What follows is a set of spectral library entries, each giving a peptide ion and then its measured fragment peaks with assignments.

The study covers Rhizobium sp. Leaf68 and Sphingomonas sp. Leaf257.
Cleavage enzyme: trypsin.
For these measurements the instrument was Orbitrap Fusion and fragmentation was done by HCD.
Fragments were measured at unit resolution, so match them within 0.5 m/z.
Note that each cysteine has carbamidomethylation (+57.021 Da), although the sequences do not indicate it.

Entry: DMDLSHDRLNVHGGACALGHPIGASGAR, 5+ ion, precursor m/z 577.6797
<peaks>
110.2 18 imm. H
120.1 10
129.1 15
167.1 11
171.1 76
183.2 26
201.1 9
211.1 10
219.1 66 a2
247.1 15 b2
362.1 14 b3
364.8 55 y8(2+)
390.3 10 y4
424.3 9
430.3 18
473.3 15
476.4 13
518.3 98 y6
519.3 18 y6 13C
530.4 13
540.2 9
554.0 12 y12(2+)
563.4 9
572.7 10
574.4 11 precursor-H2O(5+)
580.6 14
581.5 8
590.2 10
593.6 10
599.3 15 b10(2+)
603.4 25
628.5 23
629.4 9
631.5 60 y7
632.3 18
633.9 18
637.9 14
653.0 8
656.2 11
660.5 95 y14-H2O(2+)
688.3 10
693.2 9
695.5 9
696.3 9
698.2 17 y15(2+)
724.4 9
726.6 31 y16(2+)
727.6 12
728.4 100 y8
729.4 27 y8 13C
730.4 8
747.5 10
766.6 10
774.7 12 b14(2+)
795.0 19 y17(2+)
802.4 18
844.8 8 y18(2+)
859.7 11
878.6 14
887.6 33
888.3 8
922.6 8 y10
942.0 8
1010.6 10 b19(2+)
</peaks>
Confidence in the match: 99%

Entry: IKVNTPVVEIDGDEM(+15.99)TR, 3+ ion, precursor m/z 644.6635
<peaks>
129.1 18
169.1 8
173.0 13
175.1 13 y1
183.1 11
197.1 23
201.1 19
215.2 13
225.1 10
229.1 30
312.1 9
318.4 21
327.2 14 b6(2+)
340.2 13
341.2 9
353.2 8
362.8 12 y6(2+)
417.4 10
423.2 15 y3
425.3 18
426.3 14
443.3 9
476.6 9
482.1 21
482.8 11
488.2 21
490.9 8 b9(2+)
511.4 10
535.3 8
538.4 13 b10-H2O(2+) or b5-H2O
539.3 11
552.3 30 y4
553.3 9 y4 13C
556.4 15 b5
559.3 13
635.6 16
638.4 8
640.3 8 y11(2+)
660.3 33
661.3 9
667.3 19 y5
687.5 12
724.3 89 y6
725.4 28 y6 13C
734.5 15 b7-H2O
735.4 14
752.5 55 b7
753.5 26 b7 13C
758.5 13
775.4 47
776.4 13
821.4 11 y7-H2O
834.6 8 b8-NH3
839.3 100 y7
840.3 31 y7 13C
851.6 26 b8
852.6 12 b8 13C
867.4 9
888.4 19
952.5 24 y8
953.4 9 y8 13C
963.6 12
980.6 37 b9
981.5 23 b9 13C
</peaks>
Confidence in the match: 99%

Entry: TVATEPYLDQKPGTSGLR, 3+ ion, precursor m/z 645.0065
<peaks>
128.1 3
129.1 10
136.1 2 imm. Y
155.0 6
173.1 100 a2
174.1 6
175.1 3
201.1 38 b2
202.1 2
233.1 5
239.1 4
240.1 3
244.1 2 a3
261.2 9
272.2 7 b3
284.2 6
328.2 4 y3-NH3
344.2 2 y7(2+)
355.2 4 b4-H2O
372.2 2
374.2 4
463.8 5
466.2 3
472.5 3
478.1 7
484.3 4 b5-H2O
485.2 3
489.3 12
490.3 3
506.3 2
529.9 4 y10(2+)
572.3 3 y6-H2O
586.5 10 y11(2+)
590.4 3 y6
617.4 3
635.7 2
636.5 2
668.0 6 y12(2+)
675.4 2
687.4 59 y7
688.4 17 y7 13C
707.3 3
708.0 6
716.4 60 y13(2+)
717.0 53
718.6 2
745.4 7
746.5 3
771.9 10 y14-H2O(2+)
772.5 8
781.0 7 y14(2+)
790.3 3
815.4 8 y8
816.6 4 y8 13C
831.6 14 y15(2+)
832.4 3
858.2 9
867.1 58 y16(2+)
868.0 10
926.6 2
943.6 14 y9
944.6 5 y9 13C
1058.5 10 y10
1059.5 5 y10 13C
</peaks>
Confidence in the match: 99%

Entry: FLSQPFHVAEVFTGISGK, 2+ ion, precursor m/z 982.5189
<peaks>
120.1 37
129.1 24 y1-H2O
130.1 11
136.1 11
147.1 13 y1
187.1 11 y2-NH3
205.1 11
209.0 11
216.1 17
233.2 61 a2
237.2 13
261.0 62 b2
291.1 100 y3
292.1 11
330.3 13 b3-H2O
348.1 11 b3
365.3 17
382.2 20
404.3 15 y4
441.0 12
461.3 35 y5
462.2 18
481.2 14
552.3 12
562.4 30 y6
564.4 13
606.0 11
623.0 15 y12(2+)
628.3 11
634.9 13
648.7 12
657.3 11
691.6 14
696.3 10 y13(2+)
701.4 27
702.4 11
709.4 32 y7
710.4 11 y7 13C
719.3 12
736.6 12
745.1 48 y14(2+)
746.2 19
787.6 12
800.5 35
808.5 26 y8
809.6 22
825.4 11
852.8 58 y16(2+)
857.5 20 b7
881.4 11
909.7 21
928.5 10 a8
929.6 13
956.6 27 b8
957.6 11 b8 13C
974.2 21
975.0 13
985.5 13
1008.6 50 y10
1009.4 24 y10 13C
1010.4 16
1107.6 22 y11
1108.6 27
1488.7 12 y14
</peaks>
Confidence in the match: 99%